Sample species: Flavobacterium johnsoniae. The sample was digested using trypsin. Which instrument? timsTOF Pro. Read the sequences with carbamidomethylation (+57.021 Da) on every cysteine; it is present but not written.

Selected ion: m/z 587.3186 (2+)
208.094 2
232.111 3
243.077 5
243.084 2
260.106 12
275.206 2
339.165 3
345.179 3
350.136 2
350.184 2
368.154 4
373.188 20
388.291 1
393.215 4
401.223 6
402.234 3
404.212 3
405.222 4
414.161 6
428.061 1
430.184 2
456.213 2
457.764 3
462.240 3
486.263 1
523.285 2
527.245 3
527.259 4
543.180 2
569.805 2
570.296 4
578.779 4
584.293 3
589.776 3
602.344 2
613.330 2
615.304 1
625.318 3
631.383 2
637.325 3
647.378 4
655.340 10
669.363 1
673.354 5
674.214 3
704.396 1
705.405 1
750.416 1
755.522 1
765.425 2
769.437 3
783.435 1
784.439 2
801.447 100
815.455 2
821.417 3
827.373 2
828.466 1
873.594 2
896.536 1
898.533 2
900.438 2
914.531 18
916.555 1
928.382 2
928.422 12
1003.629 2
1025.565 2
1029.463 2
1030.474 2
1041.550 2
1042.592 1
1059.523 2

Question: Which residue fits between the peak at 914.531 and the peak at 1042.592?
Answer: Difference 128.061, in line with glutamine (Q) (residue mass 128.059).

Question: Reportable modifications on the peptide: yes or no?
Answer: No, there is none to report.

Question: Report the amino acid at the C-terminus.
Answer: K = lysine.

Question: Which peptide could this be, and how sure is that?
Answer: MQLPGGSDLKK - firm

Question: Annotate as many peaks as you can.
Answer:
  801.447 y8
  373.188 b3
  914.531 y9
  260.106 b2
  401.223 y8^2
  414.161 int(PGGSD)
  243.077 b2-NH3
  647.378 y6
  527.259 b5
  232.111 a2
  457.764 y9^2
  527.245 int(PGGSDL)
  584.293 b6
  275.206 y2
  1025.565 y10-NH3
  388.291 y3
  783.435 y8-H2O
  1042.592 y10
  704.396 y7
  896.536 y9-H2O